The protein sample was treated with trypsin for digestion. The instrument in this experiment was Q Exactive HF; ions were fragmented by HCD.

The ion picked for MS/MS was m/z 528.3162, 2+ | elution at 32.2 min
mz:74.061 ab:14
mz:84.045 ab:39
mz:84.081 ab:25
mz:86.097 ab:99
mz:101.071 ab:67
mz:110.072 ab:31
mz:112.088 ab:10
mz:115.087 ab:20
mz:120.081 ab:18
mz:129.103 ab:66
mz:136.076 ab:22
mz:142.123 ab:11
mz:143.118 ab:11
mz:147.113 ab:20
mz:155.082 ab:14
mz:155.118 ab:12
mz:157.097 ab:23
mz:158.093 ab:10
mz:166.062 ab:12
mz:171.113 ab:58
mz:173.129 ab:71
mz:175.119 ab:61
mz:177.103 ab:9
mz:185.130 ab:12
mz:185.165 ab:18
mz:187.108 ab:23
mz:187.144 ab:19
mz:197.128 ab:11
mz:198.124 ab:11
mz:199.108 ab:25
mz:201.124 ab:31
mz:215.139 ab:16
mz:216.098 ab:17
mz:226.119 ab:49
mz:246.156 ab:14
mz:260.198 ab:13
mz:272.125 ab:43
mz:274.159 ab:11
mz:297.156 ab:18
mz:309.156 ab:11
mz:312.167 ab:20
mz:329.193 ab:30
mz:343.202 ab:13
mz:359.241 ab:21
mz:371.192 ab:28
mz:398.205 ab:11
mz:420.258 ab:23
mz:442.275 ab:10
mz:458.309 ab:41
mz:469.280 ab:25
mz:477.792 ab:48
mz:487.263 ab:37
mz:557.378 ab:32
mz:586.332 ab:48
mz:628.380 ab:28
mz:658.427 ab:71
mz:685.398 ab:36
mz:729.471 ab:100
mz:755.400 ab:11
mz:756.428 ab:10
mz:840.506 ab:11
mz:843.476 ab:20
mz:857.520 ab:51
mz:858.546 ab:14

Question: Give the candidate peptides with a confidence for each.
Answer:
  TPQATVVLAR, 99%

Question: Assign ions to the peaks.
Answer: a1 at 74.061 | imm(Q-NH3) at 84.045 | imm(L/I) at 86.097 | imm(Q) at 101.071 | imm(R-NH3) at 112.088 | y1-NH3 at 158.093 | a2 at 171.113 | internal TV-CO at 173.129 | y1 at 175.119 | internal LA at 185.130 | internal PQ-CO at 198.124 | b2 at 199.108 | internal TV at 201.124 | internal PQ at 226.119 | y2 at 246.156 | internal PQA at 297.156 | b3-H2O at 309.156 | y3 at 359.241 | b4 at 398.205 | y8-H2O²⁺ at 420.258 | y4 at 458.309 | y9-NH3²⁺ at 469.280 | y9²⁺ at 477.792 | y5 at 557.378 | y6 at 658.427 | y7 at 729.471 | y8 at 857.520

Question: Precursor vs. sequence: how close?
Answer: Using the theoretical m/z of 528.3140, one obtains an error of +4.1 ppm.

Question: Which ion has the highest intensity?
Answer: Ion: y7. m/z: 729.471. Corresponds to the last 7 residues (ATVVLAR), charge 1+.

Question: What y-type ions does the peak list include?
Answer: y1, y2, y3, y4, y5, y6, y7, y8 and y9.